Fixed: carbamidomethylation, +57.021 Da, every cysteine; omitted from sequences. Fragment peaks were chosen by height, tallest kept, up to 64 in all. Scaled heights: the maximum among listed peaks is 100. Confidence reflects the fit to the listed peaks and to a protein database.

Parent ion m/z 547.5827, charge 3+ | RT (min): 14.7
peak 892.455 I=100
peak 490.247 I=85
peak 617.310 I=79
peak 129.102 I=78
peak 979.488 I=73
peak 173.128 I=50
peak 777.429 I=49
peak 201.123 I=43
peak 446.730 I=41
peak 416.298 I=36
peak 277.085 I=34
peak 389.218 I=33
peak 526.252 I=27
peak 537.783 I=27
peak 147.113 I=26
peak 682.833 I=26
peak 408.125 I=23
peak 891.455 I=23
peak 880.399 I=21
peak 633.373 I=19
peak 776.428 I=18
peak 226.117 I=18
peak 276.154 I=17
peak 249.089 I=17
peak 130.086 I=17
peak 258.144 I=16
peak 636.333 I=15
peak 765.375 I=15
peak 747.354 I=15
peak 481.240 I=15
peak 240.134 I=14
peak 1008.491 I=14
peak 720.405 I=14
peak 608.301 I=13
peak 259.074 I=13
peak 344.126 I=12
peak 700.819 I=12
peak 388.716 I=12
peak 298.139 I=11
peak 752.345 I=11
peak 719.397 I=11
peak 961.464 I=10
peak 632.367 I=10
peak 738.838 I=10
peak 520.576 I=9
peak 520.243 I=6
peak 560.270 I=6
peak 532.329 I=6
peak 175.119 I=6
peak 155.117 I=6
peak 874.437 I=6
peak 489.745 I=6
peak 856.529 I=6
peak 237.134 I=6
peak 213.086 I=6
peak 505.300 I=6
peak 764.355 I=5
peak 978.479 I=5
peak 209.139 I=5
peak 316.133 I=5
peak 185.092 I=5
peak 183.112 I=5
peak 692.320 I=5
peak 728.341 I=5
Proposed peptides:
- M[+15.9949]EMPQKDEMTKEK | confident, 99%
Chemical formula: C66H113N17O25S3
Monoisotopic mass: 1639.7256 Da
Precursor error: +0.4 ppm
Explained intensity: 38%
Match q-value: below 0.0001
Species: Nasonia vitripennis
Measured neutral mass: 1639.726 Da
Residues the ladder does not order: P4-Q5, T10-K11
Peaks accounted for:
peak 892.455 I=100 (unassigned)
peak 490.247 I=85 (unassigned)
peak 617.310 I=79 (y_10 2+)
peak 129.102 I=78 (y_1-H2O)
peak 979.488 I=73 (unassigned)
peak 173.128 I=50 (unassigned)
peak 777.429 I=49 (unassigned)
peak 201.123 I=43 (unassigned)
peak 446.730 I=41 (unassigned)
peak 416.298 I=36 (unassigned)
peak 277.085 I=34 (b_2)
peak 389.218 I=33 (unassigned)
peak 526.252 I=27 (parent-CH4SO 3+)
peak 537.783 I=27 (unassigned)
peak 147.113 I=26 (y_1)
peak 682.833 I=26 (y_11 2+)
peak 408.125 I=23 (b_3)
peak 891.455 I=23 (unassigned)
peak 880.399 I=21 (y_7)
peak 633.373 I=19 (unassigned)
peak 776.428 I=18 (unassigned)
peak 226.117 I=18 (unassigned)
peak 276.154 I=17 (y_2)
peak 249.089 I=17 (a_2)
peak 130.086 I=17 (y_1-NH3)
peak 258.144 I=16 (y_2-H2O)
peak 636.333 I=15 (y_5)
peak 765.375 I=15 (y_6)
peak 747.354 I=15 (y_12 2+)
peak 481.240 I=15 (unassigned)
peak 240.134 I=14 (unassigned)
peak 1008.491 I=14 (y_8)
peak 720.405 I=14 (unassigned)
peak 608.301 I=13 (y_10-H2O 2+)
peak 259.074 I=13 (b_2-H2O)
peak 344.126 I=12 (b_3-CH4SO)
peak 700.819 I=12 (unassigned)
peak 388.716 I=12 (unassigned)
peak 298.139 I=11 (unassigned)
peak 752.345 I=11 (unassigned)
peak 719.397 I=11 (unassigned)
peak 961.464 I=10 (unassigned)
peak 632.367 I=10 (unassigned)
peak 738.838 I=10 (y_12-NH3 2+)
peak 520.576 I=9 (unassigned)
peak 520.243 I=6 (unassigned)
peak 560.270 I=6 (y_9-NH3 2+)
peak 532.329 I=6 (unassigned)
peak 175.119 I=6 (unassigned)
peak 155.117 I=6 (unassigned)
peak 874.437 I=6 (unassigned)
peak 489.745 I=6 (unassigned)
peak 856.529 I=6 (unassigned)
peak 237.134 I=6 (unassigned)
peak 213.086 I=6 (b_2-CH4SO)
peak 505.300 I=6 (y_4)
peak 764.355 I=5 (unassigned)
peak 978.479 I=5 (unassigned)
peak 209.139 I=5 (unassigned)
peak 316.133 I=5 (unassigned)
peak 185.092 I=5 (unassigned)
peak 183.112 I=5 (unassigned)
peak 692.320 I=5 (unassigned)
peak 728.341 I=5 (unassigned)

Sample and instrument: Source organism: Nasonia vitripennis. The peptides come from proteins digested with trypsin. Source instrument: Q Exactive HF.